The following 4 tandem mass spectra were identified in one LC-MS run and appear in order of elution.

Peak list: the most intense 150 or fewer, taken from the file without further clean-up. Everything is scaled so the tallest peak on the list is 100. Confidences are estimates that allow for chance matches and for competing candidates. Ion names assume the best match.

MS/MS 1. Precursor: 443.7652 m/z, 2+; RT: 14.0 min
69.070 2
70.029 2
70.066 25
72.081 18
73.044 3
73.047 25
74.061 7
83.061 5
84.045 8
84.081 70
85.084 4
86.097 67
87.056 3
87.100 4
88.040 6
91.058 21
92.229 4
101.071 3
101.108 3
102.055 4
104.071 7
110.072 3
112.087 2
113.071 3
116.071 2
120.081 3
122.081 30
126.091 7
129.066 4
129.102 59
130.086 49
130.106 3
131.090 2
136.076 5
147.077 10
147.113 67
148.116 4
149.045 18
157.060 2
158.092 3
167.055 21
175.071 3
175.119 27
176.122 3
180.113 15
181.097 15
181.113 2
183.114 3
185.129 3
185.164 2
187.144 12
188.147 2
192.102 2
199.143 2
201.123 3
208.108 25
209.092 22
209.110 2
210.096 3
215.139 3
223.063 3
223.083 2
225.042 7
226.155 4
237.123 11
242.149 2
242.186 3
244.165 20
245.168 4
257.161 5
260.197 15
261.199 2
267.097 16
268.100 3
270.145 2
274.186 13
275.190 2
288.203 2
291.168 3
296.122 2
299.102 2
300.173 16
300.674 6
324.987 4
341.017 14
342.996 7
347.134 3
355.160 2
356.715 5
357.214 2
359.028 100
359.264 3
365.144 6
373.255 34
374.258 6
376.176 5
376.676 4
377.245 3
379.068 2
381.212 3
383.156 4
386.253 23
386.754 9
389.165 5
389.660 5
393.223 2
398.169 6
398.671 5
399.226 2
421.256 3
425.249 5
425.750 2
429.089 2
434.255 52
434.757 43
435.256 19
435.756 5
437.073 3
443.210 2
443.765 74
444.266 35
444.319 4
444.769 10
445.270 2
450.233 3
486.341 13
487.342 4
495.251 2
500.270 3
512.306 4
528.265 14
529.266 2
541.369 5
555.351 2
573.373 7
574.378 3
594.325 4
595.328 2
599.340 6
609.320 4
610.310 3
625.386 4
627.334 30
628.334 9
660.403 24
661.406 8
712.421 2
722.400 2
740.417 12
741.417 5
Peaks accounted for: 70.066 Imm-P, 72.081 Imm-V, 84.045 Imm-Q-NH3, 86.097 Imm-L/I, 87.100 Imm-L/I isotope, 101.071 a1, 112.087 Imm-R-NH3, 158.092 y1-NH3, 175.119 y1, 176.122 y1 isotope, 208.108 b2-H2O, 209.092 b2-NH3, 209.110 b2-H2O isotope, 210.096 b2-NH3 isotope, 257.161 y2-NH3, 274.186 y2, 275.190 y2 isotope, 296.122 b3-NH3, 373.255 y3, 374.258 y3 isotope, 383.156 b4-NH3, 434.255 precursor-H2O++, 434.757 precursor-H2O++ isotope, 435.256 precursor-H2O++ 2nd isotope, 435.756 precursor-H2O++ 3rd isotope, 486.341 y4, 487.342 y4 isotope, 495.251 b5-H2O, 573.373 y5, 574.378 y5 isotope, 594.325 b6-H2O, 595.328 b6-H2O isotope, 660.403 y6, 661.406 y6 isotope
Best hit: QPSSIVVR at M+1
Confidence: 0.90
Bonds covered: 6 of 7

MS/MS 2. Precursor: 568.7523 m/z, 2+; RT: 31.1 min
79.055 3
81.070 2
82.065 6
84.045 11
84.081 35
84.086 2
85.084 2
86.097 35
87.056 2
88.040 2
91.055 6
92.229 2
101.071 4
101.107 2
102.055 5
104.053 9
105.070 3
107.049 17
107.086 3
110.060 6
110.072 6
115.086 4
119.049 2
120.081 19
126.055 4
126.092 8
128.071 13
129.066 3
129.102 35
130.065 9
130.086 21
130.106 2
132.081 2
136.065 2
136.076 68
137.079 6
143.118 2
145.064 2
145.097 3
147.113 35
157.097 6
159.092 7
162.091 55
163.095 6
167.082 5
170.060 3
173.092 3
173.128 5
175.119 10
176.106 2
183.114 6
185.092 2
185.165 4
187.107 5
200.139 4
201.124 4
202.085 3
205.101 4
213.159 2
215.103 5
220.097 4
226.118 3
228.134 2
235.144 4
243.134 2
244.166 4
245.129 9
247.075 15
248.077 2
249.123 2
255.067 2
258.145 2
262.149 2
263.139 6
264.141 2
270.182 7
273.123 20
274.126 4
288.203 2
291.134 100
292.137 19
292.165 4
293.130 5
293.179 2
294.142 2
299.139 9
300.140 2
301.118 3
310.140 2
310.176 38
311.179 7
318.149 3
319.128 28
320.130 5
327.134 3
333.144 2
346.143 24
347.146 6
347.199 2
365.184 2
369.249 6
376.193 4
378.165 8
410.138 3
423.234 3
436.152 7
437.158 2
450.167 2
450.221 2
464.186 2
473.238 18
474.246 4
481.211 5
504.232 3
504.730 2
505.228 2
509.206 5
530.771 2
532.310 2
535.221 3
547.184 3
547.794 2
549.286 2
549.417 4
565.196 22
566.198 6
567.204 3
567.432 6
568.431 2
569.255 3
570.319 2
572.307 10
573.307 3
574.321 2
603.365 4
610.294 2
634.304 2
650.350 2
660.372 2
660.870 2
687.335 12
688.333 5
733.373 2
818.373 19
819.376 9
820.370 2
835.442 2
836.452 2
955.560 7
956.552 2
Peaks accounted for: 84.045 Imm-E-H2O, 84.081 Imm-K-NH3, 85.084 Imm-K-NH3 isotope, 88.040 Imm-D, 101.107 Imm-K, 102.055 Imm-E, 104.053 Imm-M, 128.071 a1, 129.102 y1-H2O, 130.086 y1-NH3, 130.106 y1-H2O isotope, 136.076 Imm-Y, 137.079 Imm-Y isotope, 147.113 y1, 187.107 internal DV-CO, 215.103 internal DV, 235.144 internal VY-CO, 247.075 internal MD, 248.077 internal MD isotope, 263.139 internal VY, 264.141 internal VY isotope, 291.134 a2, 292.137 a2 isotope, 292.165 y2-H2O, 299.139 internal YY-CO, 300.140 internal YY-CO isotope, 301.118 b2-H2O, 310.176 y2, 311.179 y2 isotope, 319.128 b2, 320.130 b2 isotope, 327.134 internal YY, 346.143 internal MDV, 347.146 internal MDV isotope, 378.165 internal DVY, 410.138 internal YMD, 450.167 b3, 473.238 y3, 474.246 y3 isotope, 509.206 internal YMDV, 547.184 b4-H2O, 565.196 b4, 566.198 b4 isotope, 567.204 b4 2nd isotope, 572.307 y4, 573.307 y4 isotope, 687.335 y5, 688.333 y5 isotope, 818.373 y6, 819.376 y6 isotope
Best hit: [Delta:H(2)C(2)]-EYMDVYYK
Confidence: 0.85
Alternatives: none of these (0.15)
Bonds covered: 6 of 7 | Taxon: Drosophila melanogaster

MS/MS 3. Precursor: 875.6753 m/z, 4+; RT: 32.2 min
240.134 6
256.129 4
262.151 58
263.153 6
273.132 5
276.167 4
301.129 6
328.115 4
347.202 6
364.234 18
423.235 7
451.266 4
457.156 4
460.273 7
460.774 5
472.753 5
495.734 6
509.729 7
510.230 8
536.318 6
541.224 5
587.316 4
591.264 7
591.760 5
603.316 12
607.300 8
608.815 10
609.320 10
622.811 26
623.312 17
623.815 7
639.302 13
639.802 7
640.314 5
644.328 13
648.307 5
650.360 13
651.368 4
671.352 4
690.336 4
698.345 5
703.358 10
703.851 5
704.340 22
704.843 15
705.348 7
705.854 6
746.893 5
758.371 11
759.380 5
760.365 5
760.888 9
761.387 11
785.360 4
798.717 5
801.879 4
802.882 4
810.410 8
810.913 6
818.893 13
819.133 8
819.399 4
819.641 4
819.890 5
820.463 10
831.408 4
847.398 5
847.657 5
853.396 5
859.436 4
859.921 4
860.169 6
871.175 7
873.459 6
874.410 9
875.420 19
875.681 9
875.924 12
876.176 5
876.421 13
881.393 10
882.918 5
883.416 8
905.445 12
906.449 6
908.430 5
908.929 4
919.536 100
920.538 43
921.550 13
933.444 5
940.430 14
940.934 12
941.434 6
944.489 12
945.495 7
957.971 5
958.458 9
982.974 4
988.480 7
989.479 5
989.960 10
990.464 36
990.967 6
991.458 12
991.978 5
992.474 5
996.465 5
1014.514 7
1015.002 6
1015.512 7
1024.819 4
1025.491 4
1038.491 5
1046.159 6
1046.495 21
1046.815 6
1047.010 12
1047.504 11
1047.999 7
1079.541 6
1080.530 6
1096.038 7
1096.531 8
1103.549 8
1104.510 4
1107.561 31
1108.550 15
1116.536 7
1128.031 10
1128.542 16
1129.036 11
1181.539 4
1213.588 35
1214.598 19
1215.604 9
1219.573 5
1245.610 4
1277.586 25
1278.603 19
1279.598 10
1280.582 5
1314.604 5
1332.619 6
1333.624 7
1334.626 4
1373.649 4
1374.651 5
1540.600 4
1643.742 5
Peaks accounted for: 262.151 y2, 263.153 y2 isotope, 364.234 b3, 451.266 b4, 472.753 b9++, 587.316 y5, 607.300 y11-CH4SO++, 622.811 b11++, 623.312 b11++ isotope, 623.815 b11++ 2nd isotope, 639.302 y11++, 639.802 y11++ isotope, 644.328 y6, 703.358 b6, 704.340 b12++, 704.843 b12++ isotope, 705.348 b12++ 2nd isotope, 705.854 b12++ 3rd isotope, 758.371 y7, 759.380 y7 isotope, 760.365 b7, 760.888 b13++, 761.387 b13++ isotope, 810.410 b14++, 810.913 b14++ isotope, 871.175 precursor-NH3++++, 873.459 b8, 875.420 precursor++++, 882.918 y15++, 883.416 y15++ isotope, 905.445 y8, 906.449 y8 isotope, 908.430 y16-CH4SO++, 908.929 y16-CH4SO++ isotope, 940.430 y16++, 940.934 y16++ isotope, 941.434 y16++ 2nd isotope, 944.489 b9, 945.495 b9 isotope, 982.974 b17++, 988.480 y9-CH4SO, 989.479 y9-CH4SO isotope, 989.960 y17++, 990.464 y17++ isotope, 990.967 y17++ 2nd isotope, 1038.491 b18-H2O++, 1046.495 y18++, 1096.038 y19-CH4SO++, 1096.531 y19-CH4SO++ isotope, 1107.561 b10, 1116.536 y10-CH4SO, 1128.031 y19++, 1128.542 y19++ isotope, 1129.036 y19++ 2nd isotope, 1213.588 y11-CH4SO, 1214.598 y11-CH4SO isotope, 1215.604 y11-CH4SO 2nd isotope, 1277.586 y11
Best hit: ILHSHDGIAYHYLVDETEKPQM[Oxidation]FNGPLDSR at M+1
Confidence: 0.99
Bonds covered: 19 of 29 | Taxon: Drosophila melanogaster

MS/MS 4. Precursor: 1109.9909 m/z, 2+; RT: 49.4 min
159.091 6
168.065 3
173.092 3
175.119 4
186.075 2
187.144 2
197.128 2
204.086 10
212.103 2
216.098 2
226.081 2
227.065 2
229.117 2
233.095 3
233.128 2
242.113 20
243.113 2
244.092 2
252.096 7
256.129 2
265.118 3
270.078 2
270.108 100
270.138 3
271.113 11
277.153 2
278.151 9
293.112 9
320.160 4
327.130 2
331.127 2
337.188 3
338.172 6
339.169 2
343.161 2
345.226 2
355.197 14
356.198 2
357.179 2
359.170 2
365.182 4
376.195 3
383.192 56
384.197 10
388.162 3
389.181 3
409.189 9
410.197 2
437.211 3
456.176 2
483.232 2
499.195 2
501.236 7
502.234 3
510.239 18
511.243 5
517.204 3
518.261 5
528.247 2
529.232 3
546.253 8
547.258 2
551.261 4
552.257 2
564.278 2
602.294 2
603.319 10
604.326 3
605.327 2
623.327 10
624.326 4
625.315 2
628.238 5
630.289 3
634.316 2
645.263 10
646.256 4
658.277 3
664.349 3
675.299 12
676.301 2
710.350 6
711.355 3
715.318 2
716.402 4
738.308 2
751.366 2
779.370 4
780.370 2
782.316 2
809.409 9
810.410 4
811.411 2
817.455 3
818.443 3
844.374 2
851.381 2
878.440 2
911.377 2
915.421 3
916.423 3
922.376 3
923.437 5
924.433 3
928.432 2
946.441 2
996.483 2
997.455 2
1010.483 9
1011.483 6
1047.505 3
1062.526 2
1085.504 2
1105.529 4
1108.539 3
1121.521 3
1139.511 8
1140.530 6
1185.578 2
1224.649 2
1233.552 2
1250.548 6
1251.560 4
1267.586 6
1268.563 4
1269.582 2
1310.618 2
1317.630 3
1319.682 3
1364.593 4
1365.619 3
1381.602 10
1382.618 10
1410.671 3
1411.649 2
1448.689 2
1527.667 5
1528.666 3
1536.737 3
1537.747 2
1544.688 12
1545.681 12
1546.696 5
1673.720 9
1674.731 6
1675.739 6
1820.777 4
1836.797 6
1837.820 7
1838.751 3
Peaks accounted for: 159.091 Imm-W, 233.095 internal TM, 242.113 a2, 252.096 b2-H2O, 265.118 internal YE-CO, 270.108 b2, 271.113 b2 isotope, 277.153 internal IY, 278.151 y2, 293.112 internal YE, 331.127 internal ESN, 355.197 a3, 356.198 a3 isotope, 365.182 b3-H2O, 383.192 b3, 384.197 b3 isotope, 388.162 internal SNW, 409.189 y3, 456.176 internal YEY, 510.239 y4, 511.243 y4 isotope, 517.204 internal ESNW, 518.261 a4, 528.247 b4-H2O, 529.232 b4-NH3, 546.253 b4, 547.258 b4 isotope, 623.327 y5, 624.326 y5 isotope, 658.277 b5-NH3, 675.299 b5, 676.301 b5 isotope, 809.409 y6, 810.410 y6 isotope, 811.411 y6 2nd isotope, 923.437 y7, 924.433 y7 isotope, 1010.483 y8, 1011.483 y8 isotope, 1121.521 y9-H2O, 1139.511 y9, 1250.548 y10-NH3, 1251.560 y10-NH3 isotope, 1267.586 y10, 1364.593 y11-NH3, 1381.602 y11, 1527.667 y12-NH3, 1528.666 y12-NH3 isotope, 1544.688 y12, 1545.681 y12 isotope, 1546.696 y12 2nd isotope, 1673.720 y13, 1674.731 y13 isotope, 1675.739 y13 2nd isotope, 1836.797 y14
Best hit: [Delta:H(2)C(2)]-ENIYEYNQESNWLTMMK
Confidence: 0.85
Alternatives: none of these (0.15)
Bonds covered: 14 of 16 | Taxon: Drosophila melanogaster

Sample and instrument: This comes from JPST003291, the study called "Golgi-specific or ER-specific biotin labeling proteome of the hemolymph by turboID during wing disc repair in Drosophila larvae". The origin of the sample is Drosophila melanogaster. Sample conditions: material: larval hemolymph; genotype: fat body Mgat2-V5-TurboID (Golgi-targeted); treatment: wing disc ablation. Digestion was done with trypsin. Recorded with HCD fragmentation (instrument: Q Exactive).